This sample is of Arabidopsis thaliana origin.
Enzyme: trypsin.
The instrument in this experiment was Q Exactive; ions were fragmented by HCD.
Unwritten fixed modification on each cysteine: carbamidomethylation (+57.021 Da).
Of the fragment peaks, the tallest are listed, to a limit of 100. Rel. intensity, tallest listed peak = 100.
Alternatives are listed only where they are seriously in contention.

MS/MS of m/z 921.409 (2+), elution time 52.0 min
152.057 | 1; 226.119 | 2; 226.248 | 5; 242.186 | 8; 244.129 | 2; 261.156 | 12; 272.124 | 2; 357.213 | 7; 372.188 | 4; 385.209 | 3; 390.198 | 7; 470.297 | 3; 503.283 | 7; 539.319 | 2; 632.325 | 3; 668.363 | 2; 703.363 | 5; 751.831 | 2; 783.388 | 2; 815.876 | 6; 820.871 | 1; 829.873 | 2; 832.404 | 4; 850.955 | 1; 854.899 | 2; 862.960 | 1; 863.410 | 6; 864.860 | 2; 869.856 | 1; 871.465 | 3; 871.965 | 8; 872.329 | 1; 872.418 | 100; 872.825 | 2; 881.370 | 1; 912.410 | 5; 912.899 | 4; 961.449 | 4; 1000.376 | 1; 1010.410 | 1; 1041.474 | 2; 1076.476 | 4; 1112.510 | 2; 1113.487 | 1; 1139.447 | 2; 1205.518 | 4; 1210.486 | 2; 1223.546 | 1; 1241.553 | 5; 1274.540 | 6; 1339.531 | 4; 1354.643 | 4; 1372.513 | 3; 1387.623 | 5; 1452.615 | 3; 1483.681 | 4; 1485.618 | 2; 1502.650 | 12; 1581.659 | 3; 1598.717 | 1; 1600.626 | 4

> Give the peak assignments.
261.156 [y2 +NK]; 390.198 [y3 +E]; 503.283 [y4 +I]; 632.325 [y5 +E]; 703.363 [y6 +A]; 832.404 [y7 +E]; 961.449 [y8 +E]; 1076.476 [y9 +D]; 1205.518 [y10 +E]; 1372.513 [y11 +S[+79.9663]]; 1600.626 [y13 +DL]; 864.860 [y14++ +K]; 242.186 [b2 +LK]; 357.213 [b3 +D]; 470.297 [b4 +L]; 881.370 [b7 +S[+79.9663]ED]; 1010.410 [b8 +E]; 1139.447 [b9 +E]; 1210.486 [b10 +A]; 1339.531 [b11 +E]; 1452.615 [b12 +I]; 1581.659 [b13 +E]; 244.129 [y2-NH3]; 372.188 [y3-H2O]; 1274.540 [y11-H3PO4]; 1387.623 [y12-H3PO4]; 1502.650 [y13-H3PO4]; 751.831 [y13-H3PO4++]; 815.876 [y14-H3PO4++]; 539.319 [b5-H3PO4]; 668.363 [b6-H3PO4]; 783.388 [b7-H3PO4]; 1041.474 [b9-H3PO4]; 1112.510 [b10-H3PO4]; 1241.553 [b11-H3PO4]; 1354.643 [b12-H3PO4]; 1483.681 [b13-H3PO4]; 872.418 [parent-H3PO4++]; 912.410 [parent-H2O++]; 912.899 [parent-NH3++]

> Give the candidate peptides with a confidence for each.
#1 LKDLS[+79.9663]EDEEAEIENK (near certain, 99%)